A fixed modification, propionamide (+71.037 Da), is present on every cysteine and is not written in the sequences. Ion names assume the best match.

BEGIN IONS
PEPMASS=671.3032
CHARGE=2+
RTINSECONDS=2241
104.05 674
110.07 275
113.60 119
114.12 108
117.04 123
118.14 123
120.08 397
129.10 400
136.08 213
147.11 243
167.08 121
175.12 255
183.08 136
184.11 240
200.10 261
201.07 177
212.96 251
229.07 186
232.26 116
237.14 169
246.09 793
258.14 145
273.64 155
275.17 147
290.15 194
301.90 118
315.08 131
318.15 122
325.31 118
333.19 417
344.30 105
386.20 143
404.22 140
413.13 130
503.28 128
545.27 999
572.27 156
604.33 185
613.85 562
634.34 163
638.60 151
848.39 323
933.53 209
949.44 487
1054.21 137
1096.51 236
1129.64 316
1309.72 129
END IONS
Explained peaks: 246.09 (b2); 104.05 (M immonium); 949.44 (y8); 129.10 (y1-18); 120.08 (F immonium); 848.39 (y7); 147.11 (y1); 1096.51 (y9); 229.07 (b2-17); 604.33 (y5); 275.17 (y2); 258.14 (y2-17); 386.20 (y3-18); 404.22 (y3); 503.28 (y4)
Candidates:
* MNFTEDTVEQK (almost certain, 99%)
Modified residues: none; Calculated monoisotopic mass: 1340.5918 Da; Share of listed intensity explained: 40%; Backbone bonds with an ion: 8 of 10; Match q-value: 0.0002; Taxon: Bos taurus; Termini: one end was not made by the enzyme

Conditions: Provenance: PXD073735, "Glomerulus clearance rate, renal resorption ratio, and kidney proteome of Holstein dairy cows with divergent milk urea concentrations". The origin of the sample is Bos taurus. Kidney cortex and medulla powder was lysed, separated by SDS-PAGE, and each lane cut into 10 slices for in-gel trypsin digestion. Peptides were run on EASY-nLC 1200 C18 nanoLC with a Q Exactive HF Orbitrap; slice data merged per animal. Experimental condition: strain: German Holstein; material: kidney cortex and medulla; medium: total mixed ration, 15% crude protein. The proteins had been digested by trypsin. Mass spectrometer used: Q Exactive HF.